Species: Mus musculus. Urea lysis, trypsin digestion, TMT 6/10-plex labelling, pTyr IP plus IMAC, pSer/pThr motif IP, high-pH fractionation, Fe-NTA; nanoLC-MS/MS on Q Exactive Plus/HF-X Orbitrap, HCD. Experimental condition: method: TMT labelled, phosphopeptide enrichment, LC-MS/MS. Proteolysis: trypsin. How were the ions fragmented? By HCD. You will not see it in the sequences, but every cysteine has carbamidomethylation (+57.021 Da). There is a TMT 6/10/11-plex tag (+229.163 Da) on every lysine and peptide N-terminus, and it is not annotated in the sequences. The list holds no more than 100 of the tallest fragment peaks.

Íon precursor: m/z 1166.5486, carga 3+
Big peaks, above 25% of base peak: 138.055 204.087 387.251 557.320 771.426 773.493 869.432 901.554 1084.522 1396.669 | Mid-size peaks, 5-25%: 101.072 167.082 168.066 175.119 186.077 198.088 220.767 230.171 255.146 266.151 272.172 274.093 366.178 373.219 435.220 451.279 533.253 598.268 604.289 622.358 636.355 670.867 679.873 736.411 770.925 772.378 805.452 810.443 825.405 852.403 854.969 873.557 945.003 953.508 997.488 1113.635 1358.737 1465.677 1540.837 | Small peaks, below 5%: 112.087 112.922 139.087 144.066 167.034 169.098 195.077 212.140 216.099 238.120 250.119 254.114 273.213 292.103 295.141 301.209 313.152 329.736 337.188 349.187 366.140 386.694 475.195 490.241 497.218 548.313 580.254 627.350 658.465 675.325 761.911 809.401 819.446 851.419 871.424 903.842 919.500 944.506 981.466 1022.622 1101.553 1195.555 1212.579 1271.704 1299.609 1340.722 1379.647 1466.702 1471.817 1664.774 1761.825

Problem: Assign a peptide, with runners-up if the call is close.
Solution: AKDQPDGTSLS[+79.9663]PAQS[+79.9663]PSQSQPPAACTPR (99%)

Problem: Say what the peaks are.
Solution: 101.072 (Q immonium), 112.087 (R-NH3 immonium), 169.098 (internal-PA), 175.119 (y1), 198.088 (internal-SQ-H2O), 216.099 (internal-SQ), 230.171 (tag ion), 255.146 (y2-NH3), 266.151 (internal-PPA), 272.172 (y2), 273.213 (a1), 295.141 (internal-PSQ-H2O), 301.209 (b1), 313.152 (internal-PSQ), 329.736 (b2++), 337.188 (internal-PPAA), 373.219 (y3), 386.694 (y7++), 387.251 (b3++), 435.220 (y8++), 451.279 (b4++), 490.241 (y9-H2O++), 497.218 (internal-PPAAC), 533.253 (y4), 548.313 (b6-H2O++), 557.320 (b6++), 598.268 (internal-PPAACT), 604.289 (y5), 627.350 (b8-H2O++), 636.355 (b8++), 658.465 (b2), 670.867 (b9-H2O++), 675.325 (y6), 679.873 (b9++), 736.411 (b10++), 770.925 (b11-H3PO4++), 771.426 (b11-H3PO4++ iso1), 772.378 (y7), 773.493 (b3), 819.446 (b12-H3PO4++), 851.419 (y8-H2O), 852.403 (y8-NH3), 854.969 (b13-H3PO4++), 869.432 (y8), 873.557 (a4), 901.554 (b4), 997.488 (y9), 1084.522 (y10), 1113.635 (b6), 1195.555 (y11-NH3), 1212.579 (y11), 1271.704 (b8), 1299.609 (y12), 1340.722 (b9-H2O), 1358.737 (b9), 1379.647 (y13-NH3), 1396.669 (y13), 1465.677 (y14-H3PO4), 1471.817 (b10), 1540.837 (b11-H3PO4), 1664.774 (y16-H3PO4), 1761.825 (y17-H3PO4)

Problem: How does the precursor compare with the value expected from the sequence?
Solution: The error is +4.0 ppm relative to the theoretical m/z of 1166.5440.

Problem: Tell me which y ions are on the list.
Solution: y1, y2, y3, y4, y5, y6, y7, y8, y9, y10, y11, y12 and y13.

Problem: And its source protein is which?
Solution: Myosin phosphatase Rho-interacting protein (Mprip, P97434), residues 211 to 238; it is shared, with other genes numbering 1.